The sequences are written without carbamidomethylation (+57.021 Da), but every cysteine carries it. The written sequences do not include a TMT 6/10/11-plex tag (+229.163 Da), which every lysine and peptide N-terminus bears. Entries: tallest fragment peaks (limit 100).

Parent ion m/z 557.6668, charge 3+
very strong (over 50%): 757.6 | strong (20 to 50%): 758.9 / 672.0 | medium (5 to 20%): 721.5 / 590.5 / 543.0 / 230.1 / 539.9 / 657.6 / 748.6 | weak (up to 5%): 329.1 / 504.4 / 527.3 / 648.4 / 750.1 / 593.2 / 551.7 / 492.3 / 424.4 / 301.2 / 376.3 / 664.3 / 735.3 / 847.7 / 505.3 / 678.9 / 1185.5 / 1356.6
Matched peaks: 672.0 is y8²⁺, 590.5 is y7²⁺, 539.9 is y6²⁺, 329.1 is b1, 504.4 is y5²⁺, 648.4 is b8²⁺, 593.2 is b3, 551.7 is prec-H2O³⁺, 492.3 is b2, 424.4 is y4²⁺, 301.2 is a1, 376.3 is y1, 664.3 is b4, 847.7 is y4
Candidates:
  VYTACGGKK - 0.99
Modified residues: only the fixed ones
Elemental formula: C66[13C]12H130N15[15N]3O19S
Theoretical neutral mass: 1669.9794 Da
Precursor mass error: -0.5 ppm
Species: Saccharomyces cerevisiae
Observed mass: 1669.979 Da

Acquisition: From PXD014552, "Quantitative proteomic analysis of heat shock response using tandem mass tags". Source species: Saccharomyces cerevisiae. Experimental condition: run type: fraction series; method: TMT 2-plex, multinotch SPS-MS3, Orbitrap Fusion; fraction: fraction 5. Expect fragment mass errors of up to 0.5 m/z.